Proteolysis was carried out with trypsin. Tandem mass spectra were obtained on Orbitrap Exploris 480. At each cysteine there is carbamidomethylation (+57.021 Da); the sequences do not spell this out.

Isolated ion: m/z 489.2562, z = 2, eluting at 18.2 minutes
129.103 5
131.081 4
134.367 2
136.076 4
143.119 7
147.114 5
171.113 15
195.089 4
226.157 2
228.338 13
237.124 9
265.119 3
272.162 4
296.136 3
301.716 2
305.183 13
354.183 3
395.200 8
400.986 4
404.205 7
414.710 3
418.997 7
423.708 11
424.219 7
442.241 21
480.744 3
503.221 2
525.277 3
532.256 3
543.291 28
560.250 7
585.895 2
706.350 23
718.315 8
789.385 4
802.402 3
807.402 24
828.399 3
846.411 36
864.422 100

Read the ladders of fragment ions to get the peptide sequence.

A precursor at m/z 489.2562 with charge 2+ means a neutral mass of 976.498 Da.

y ladder, read from the C-terminal end, beginning with water plus a proton (19.018):
y1 147.114: +128.096 = K
y3 305.183: +158.069 = possibly A + S, or G + T
y4 442.241: +137.058 = H
y5 543.291: +101.050 = T
y6 706.350: +163.059 = Y
y7 807.402: +101.052 = T
y8 864.422: +57.020 = G
Remainder from the last y ion to MH+: 113.08 = L/I

Reading the b ions from the N-terminus, with a proton (1.007) as the start:
b2 171.113: +170.106 = possibly A + V, or G + L/I
b3 272.162: +101.049 = T

Putting the steps together: LGTYTH<gap 158.069>K. This is not a full sequence. I and L are not distinguished.

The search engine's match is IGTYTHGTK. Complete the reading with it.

Gap 158.069 -> GT (158.069)
Calculated mass 976.498 Da; observed 976.498 Da.

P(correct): 99%
Assigned peaks:
| m/z | ion |
|---|---|
| 147.114 | y1 |
| 305.183 | y3 |
| 442.241 | y4 |
| 543.291 | y5 |
| 706.350 | y6 |
| 807.402 | y7 |
| 404.205 | y7 2+ |
| 864.422 | y8 |
| 171.113 | b2 |
| 272.162 | b3 |
| 129.103 | y1-H2O |
| 525.277 | y5-H2O |
| 789.385 | y7-H2O |
| 395.200 | y7-H2O 2+ |
| 846.411 | y8-H2O |
| 423.708 | y8-H2O 2+ |
| 143.119 | a2 |
| 480.744 | parent-NH3 2+ |
| 195.089 | int. HG |
| 237.124 | int. TY-CO |
| 265.119 | int. TY |
| 296.136 | int. THG |
| 136.076 | immonium Y |